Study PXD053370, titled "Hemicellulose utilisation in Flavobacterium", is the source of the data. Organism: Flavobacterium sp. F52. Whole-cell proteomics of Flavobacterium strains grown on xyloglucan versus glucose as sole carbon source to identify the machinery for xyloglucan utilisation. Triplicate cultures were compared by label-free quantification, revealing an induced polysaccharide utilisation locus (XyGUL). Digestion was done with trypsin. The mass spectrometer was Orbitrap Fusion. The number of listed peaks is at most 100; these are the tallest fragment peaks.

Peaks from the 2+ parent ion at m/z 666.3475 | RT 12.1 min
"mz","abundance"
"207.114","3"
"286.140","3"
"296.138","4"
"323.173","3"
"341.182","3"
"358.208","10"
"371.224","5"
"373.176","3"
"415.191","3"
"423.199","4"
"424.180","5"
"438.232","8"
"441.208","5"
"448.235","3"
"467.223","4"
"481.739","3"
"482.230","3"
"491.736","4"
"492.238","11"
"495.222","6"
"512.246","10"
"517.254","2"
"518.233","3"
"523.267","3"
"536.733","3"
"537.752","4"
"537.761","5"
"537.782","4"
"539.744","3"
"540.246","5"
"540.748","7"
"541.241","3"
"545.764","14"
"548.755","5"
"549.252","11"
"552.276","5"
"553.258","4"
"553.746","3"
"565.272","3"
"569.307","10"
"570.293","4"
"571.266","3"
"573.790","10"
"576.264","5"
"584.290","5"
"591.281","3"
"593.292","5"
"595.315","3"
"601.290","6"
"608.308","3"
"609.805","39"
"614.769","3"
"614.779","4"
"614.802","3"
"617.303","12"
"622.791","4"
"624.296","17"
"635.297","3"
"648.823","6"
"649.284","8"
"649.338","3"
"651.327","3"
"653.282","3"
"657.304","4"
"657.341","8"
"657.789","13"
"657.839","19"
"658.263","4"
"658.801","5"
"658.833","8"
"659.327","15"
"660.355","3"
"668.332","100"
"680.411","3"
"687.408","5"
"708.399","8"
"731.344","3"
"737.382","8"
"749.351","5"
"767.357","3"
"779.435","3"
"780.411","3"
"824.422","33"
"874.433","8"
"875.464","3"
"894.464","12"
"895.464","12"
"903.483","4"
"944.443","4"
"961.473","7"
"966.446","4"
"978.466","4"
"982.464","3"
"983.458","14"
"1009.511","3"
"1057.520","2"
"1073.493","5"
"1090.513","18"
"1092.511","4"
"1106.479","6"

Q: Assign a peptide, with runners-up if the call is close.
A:
1. IKESHIADYQK (confidence 99%)

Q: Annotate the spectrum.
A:
b3	371.224
y3	438.232
int. ESHI	467.223
int. KESH	482.230
y9(2+)	545.764
y4	553.258
b10-H2O(2+)	584.290
b10(2+)	593.292
b5	595.315
y10-NH3(2+)	601.290
y10(2+)	609.805
y5	624.296
precursor-H2O(2+)	657.341
precursor-NH3(2+)	657.839
b6	708.399
y6	737.382
b7	779.435
y7	874.433
b8	894.464
b8+i	895.464
y8-NH3	944.443
y8	961.473
b9	1057.520
y9-NH3	1073.493
y9	1090.513